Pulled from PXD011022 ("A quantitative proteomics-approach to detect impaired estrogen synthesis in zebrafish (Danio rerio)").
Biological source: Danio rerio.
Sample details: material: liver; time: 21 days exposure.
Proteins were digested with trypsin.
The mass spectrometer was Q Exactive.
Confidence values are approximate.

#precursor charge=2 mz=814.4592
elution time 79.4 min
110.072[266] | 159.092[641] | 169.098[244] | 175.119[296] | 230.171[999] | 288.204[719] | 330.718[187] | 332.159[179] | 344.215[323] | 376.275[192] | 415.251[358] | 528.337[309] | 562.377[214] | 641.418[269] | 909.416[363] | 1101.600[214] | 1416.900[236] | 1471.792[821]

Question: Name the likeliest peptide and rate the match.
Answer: (tmt)-NALLQAELEELR
Certainty: firm, 99%
Other candidates: none in contention

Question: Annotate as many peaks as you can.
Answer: 175.12 is y1 | 230.17 is intact tag | 288.20 is y2 | 344.22 is b1 | 415.25 is b2 | 528.34 is b3 | 641.42 is b4

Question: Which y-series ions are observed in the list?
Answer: y1 and y2.

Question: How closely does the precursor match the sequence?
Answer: We calculate m/z 814.4645, so the error is -6.5 ppm.

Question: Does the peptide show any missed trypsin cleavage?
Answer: No, none.